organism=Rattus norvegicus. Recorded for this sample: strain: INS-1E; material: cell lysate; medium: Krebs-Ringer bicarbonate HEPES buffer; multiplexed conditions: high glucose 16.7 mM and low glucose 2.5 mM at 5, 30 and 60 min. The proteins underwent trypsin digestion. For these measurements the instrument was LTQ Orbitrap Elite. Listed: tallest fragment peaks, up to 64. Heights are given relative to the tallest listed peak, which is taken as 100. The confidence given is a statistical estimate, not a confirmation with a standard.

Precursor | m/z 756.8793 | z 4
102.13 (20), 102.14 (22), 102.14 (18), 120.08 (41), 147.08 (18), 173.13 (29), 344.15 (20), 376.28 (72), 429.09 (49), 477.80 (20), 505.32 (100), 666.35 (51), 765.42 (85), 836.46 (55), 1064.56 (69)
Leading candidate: [TMT6plex]-LC[Carbamidomethyl]YVALDFEQEM[Oxidation]ATAASSSSLEK[TMT6plex]
Assignment confidence: fairly confident, 90%
Also possible: none
PTMs: a TMT 6/10/11-plex tag on the N-terminus, carbamidomethylation on C2, oxidation on M12 and a TMT 6/10/11-plex tag on K23 | Elemental formula: C125[13C]8H212N28[15N]2O45S2 | Monoisotopic mass: 3023.4873 Da | Precursor mass error: +0.3 ppm | Intensity explained: 62% | Backbone bonds with an ion: 5 of 22
Peaks accounted for: imm(F) = 120.08, y1 = 376.28, y2 = 505.32, b3 = 666.35, b4 = 765.42, b7 = 1064.56